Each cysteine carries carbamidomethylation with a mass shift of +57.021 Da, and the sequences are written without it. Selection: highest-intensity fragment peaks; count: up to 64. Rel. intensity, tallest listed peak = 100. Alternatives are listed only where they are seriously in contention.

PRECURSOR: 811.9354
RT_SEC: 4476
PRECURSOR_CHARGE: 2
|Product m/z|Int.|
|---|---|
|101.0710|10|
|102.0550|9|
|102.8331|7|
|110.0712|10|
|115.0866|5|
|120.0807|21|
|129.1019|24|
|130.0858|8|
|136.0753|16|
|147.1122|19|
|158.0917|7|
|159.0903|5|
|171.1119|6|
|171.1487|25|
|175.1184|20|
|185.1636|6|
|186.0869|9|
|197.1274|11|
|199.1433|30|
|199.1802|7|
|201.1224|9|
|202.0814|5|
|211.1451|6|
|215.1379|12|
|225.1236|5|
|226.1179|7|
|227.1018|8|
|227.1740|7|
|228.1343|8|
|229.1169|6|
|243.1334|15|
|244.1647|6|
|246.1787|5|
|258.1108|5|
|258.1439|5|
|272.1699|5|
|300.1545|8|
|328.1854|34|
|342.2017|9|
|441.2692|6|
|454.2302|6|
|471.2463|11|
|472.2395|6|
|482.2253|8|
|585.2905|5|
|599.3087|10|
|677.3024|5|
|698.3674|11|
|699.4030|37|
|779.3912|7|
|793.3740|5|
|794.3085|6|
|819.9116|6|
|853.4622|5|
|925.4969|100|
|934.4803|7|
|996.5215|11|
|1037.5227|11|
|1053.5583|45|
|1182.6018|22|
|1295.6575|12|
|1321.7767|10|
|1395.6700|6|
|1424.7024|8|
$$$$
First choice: VVELEGAPEPNIEVK [almost certain, 99%]
Chemical formula: C72H119N17O25
Share of listed intensity explained: 64%
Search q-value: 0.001
Observed mass: 1621.856 Da
Cleavage: one end was not made by the enzyme
Residues whose order the peaks leave open: P8-E9, P10-E13
Marked peaks:
m/z 102.0550: Imm-E
m/z 129.1019: y1-H2O
m/z 130.0858: y1-NH3
m/z 147.1122: y1
m/z 171.1487: a2
m/z 199.1433: b2
m/z 201.1224: internal VE-CO
m/z 215.1379: internal EL-CO
m/z 225.1236: internal EL-H2O
m/z 226.1179: internal GAP
m/z 227.1018: internal PE
m/z 228.1343: internal NI
m/z 229.1169: internal VE
m/z 243.1334: internal EL
m/z 246.1787: y2
m/z 300.1545: internal LEG
m/z 328.1854: b3
m/z 342.2017: internal VEL
m/z 441.2692: b4
m/z 454.2302: internal EPNI
m/z 471.2463: internal VELE
m/z 698.3674: b7
m/z 699.4030: y6
m/z 925.4969: y8
m/z 996.5215: y9
m/z 1053.5583: y10
m/z 1182.6018: y11
m/z 1424.7024: y13

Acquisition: The sample under study is from Marchantia polymorpha. Sample details: run type: fraction series; material: thallus with rhizoids; pooled conditions: Tak-1, Tak-2, Mpfer-1, Mpmri-1; extract: strong cation exchange fractionation; fraction: SCX fraction 7. Proteolytic enzyme: trypsin. Fragmentation: HCD; instrument: Q Exactive Plus.